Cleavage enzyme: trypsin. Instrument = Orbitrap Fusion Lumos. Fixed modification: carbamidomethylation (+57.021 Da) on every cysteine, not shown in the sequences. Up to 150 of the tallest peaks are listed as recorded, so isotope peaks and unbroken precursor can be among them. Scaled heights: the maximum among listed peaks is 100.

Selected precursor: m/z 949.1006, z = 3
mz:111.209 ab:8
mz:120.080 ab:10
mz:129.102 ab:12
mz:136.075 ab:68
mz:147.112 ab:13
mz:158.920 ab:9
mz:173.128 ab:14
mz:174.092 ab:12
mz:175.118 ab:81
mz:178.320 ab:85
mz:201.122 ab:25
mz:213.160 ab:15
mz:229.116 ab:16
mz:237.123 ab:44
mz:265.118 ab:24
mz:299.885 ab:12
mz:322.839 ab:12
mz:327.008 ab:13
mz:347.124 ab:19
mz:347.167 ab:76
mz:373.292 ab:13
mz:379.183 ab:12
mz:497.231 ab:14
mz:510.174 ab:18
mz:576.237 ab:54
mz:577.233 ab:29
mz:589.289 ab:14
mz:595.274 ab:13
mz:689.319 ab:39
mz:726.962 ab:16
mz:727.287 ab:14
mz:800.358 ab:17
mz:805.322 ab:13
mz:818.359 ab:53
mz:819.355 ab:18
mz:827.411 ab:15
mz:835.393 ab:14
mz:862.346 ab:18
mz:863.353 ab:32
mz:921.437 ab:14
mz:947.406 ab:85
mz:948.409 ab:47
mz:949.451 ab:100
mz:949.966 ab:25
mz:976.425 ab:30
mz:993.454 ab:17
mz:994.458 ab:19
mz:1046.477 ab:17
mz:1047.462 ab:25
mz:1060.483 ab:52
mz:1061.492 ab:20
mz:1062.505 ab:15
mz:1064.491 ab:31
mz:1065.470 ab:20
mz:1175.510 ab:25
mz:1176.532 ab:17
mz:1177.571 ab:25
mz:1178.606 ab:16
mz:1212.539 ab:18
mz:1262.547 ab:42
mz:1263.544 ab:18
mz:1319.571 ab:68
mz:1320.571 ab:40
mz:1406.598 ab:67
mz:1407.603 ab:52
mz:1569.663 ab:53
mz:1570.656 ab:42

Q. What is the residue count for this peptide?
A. Residue count: 26.

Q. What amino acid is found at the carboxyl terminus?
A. Residue: arginine (R).

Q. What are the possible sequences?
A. TYEDNTVGIALVYSGSDIEEINDGDR - firm, 99%

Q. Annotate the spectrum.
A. {"136.075": "imm. Y", "173.128": "internal TV-CO", "175.118": "y1", "201.122": "internal TV", "213.160": "internal LV", "229.116": "internal DI", "237.123": "a2", "265.118": "b2", "347.167": "y3", "576.237": "y5", "689.319": "y6", "800.358": "y7-H2O", "818.359": "y7", "819.355": "y7 M+1", "862.346": "b8-H2O", "947.406": "y8", "948.409": "y8 M+1", "976.425": "b9-NH3", "993.454": "b9", "994.458": "b9 M+1", "1046.477": "b10-H2O", "1047.462": "b10-NH3", "1060.483": "y9", "1061.492": "y9 M+1", "1064.491": "b10", "1175.510": "y10", "1177.571": "b11", "1262.547": "y11", "1263.544": "y11 M+1", "1319.571": "y12", "1320.571": "y12 M+1", "1406.598": "y13", "1407.603": "y13 M+1", "1569.663": "y14", "1570.656": "y14 M+1"}

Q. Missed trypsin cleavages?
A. Zero missed sites.

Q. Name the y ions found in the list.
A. y1, y3, y5, y6, y7, y8, y9, y10, y11, y12, y13 and y14.